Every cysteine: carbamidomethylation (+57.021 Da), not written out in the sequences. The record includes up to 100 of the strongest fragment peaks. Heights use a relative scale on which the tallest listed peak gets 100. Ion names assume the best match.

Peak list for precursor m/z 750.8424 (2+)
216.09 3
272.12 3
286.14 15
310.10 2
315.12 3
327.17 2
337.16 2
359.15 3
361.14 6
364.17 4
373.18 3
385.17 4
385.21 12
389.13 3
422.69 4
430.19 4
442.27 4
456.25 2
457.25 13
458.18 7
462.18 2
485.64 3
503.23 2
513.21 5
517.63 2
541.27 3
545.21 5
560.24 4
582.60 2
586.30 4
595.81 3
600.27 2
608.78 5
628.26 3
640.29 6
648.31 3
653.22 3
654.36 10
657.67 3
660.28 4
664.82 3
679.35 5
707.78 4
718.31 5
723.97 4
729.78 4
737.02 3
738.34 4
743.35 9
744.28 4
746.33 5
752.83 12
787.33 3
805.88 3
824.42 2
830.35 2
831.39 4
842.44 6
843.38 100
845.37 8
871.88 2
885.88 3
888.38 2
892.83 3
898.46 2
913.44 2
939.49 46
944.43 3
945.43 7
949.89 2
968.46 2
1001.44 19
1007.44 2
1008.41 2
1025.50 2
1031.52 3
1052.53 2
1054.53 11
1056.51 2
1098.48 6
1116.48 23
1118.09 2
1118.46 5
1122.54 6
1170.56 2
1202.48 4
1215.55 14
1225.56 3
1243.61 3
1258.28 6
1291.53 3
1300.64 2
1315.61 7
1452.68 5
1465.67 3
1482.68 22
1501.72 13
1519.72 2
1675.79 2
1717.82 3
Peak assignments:
y4: 457.25
y5: 586.30
y6: 746.33
y7: 843.38
y8: 944.43
y9: 1001.44
y10: 1116.48
y11: 1215.55
b3: 286.14
b4: 385.21
y10-H2O: 1098.48
b7-H2O: 640.29
Proposed sequence: DAVVDGTPCEPGQR 99%
Error: +1.9 ppm
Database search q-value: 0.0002
Neutral mass: 1499.670 Da

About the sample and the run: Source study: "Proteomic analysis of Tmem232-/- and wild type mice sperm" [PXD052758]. The sample was taken from Mus musculus. Recorded for this sample: material: sperm from caudal epididymis; time: 8 weeks old; multiplexed genotypes: Tmem232 knockout and wild type. Proteolytic enzyme: trypsin. What were the spectra measured on? timsTOF Pro. Processing: isotope clusters collapsed and converted to charge 1; other peaks left as measured.